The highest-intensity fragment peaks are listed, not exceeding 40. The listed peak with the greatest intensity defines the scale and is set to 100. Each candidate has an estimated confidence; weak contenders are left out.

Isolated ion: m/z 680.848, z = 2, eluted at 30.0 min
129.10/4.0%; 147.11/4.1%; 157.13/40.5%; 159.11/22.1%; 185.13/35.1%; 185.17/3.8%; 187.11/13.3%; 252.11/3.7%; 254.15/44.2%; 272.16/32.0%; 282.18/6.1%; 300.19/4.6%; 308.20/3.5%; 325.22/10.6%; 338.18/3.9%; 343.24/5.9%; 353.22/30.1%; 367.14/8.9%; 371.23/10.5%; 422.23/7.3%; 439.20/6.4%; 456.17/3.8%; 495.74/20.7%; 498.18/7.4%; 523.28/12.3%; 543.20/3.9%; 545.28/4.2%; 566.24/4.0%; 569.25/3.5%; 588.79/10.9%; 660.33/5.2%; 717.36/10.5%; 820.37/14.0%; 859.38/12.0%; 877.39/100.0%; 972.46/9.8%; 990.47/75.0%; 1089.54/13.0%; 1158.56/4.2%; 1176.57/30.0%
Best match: ALSVLGCGHTSSTK (prob. 99%)
PTMs: none
Theoretical neutral mass: 1359.6816 Da
Intensity explained: 91%
Cleavages seen: 10 of 13
Order not shown by the fragments: A1-L2, S11-T13
Matched peaks: 129.10 (y(1)-H2O) | 147.11 (y(1)) | 157.13 (a(2)) | 159.11 (internal SV-CO) | 185.13 (b(2)) | 187.11 (internal SV) | 254.15 (b(3)-H2O) | 272.16 (b(3)) | 282.18 (internal LSV-H2O) | 300.19 (internal LSV) | 343.24 (a(4)) | 353.22 (b(4)-H2O) | 371.23 (b(4)) | 422.23 (y(4)) | 439.20 (y(9)++) | 495.74 (y(10)++) | 523.28 (y(5)) | 545.28 (y(11)++) | 588.79 (y(12)++) | 660.33 (y(6)) | 717.36 (y(7)) | 820.37 (y(8)) | 859.38 (y(9)-H2O) | 877.39 (y(9)) | 972.46 (y(10)-H2O) | 990.47 (y(10)) | 1089.54 (y(11)) | 1158.56 (y(12)-H2O) | 1176.57 (y(12))

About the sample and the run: The proteins underwent trypsin digestion. Spectra from Orbitrap Exploris 480, fragmentation method HCD.